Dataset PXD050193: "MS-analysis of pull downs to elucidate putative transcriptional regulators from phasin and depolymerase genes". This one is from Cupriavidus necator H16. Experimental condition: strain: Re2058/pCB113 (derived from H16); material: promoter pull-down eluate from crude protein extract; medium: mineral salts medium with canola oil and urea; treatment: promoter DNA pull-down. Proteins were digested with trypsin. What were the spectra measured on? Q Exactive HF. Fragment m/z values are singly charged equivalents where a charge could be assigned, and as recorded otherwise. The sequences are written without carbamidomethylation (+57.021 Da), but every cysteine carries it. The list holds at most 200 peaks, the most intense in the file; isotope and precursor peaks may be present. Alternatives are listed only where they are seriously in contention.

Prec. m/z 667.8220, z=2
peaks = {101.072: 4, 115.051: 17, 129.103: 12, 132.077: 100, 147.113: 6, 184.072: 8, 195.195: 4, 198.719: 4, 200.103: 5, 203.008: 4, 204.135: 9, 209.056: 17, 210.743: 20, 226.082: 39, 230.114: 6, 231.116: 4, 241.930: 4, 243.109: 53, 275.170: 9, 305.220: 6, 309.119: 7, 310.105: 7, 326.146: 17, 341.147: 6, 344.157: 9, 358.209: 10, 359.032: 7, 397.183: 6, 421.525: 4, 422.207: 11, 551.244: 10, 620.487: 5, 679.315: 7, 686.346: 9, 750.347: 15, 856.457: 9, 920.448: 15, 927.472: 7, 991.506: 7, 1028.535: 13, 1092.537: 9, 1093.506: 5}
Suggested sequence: NQTAGLAQEM(ox)AGK (secure)
Modified residues: oxidation on M10 | Molecular formula: C53H91N17O21S | Theoretical neutral mass: 1333.6296 Da | Mass error: -0.1 ppm | Intensity explained: 52% | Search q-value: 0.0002 | Observed mass: 1333.629 Da | Residues the ladder does not order: N1-Q2, G5-L6, Q8-E9
Fragment ions: 147.113 y1; 204.135 y2; 275.170 y3; 422.207 y4; 679.315 y6; 750.347 y7; 920.448 y9; 1092.537 y11; 243.109 b2; 344.157 b3; 129.103 y1-H2O; 358.209 y4-CH4SO; 686.346 y7-CH4SO; 856.457 y9-CH4SO; 1028.535 y11-CH4SO; 226.082 b2-NH3; 326.146 b3-H2O; 397.183 b4-H2O; 200.103 int(AQ); 230.114 int(QT); 101.072 imm(Q)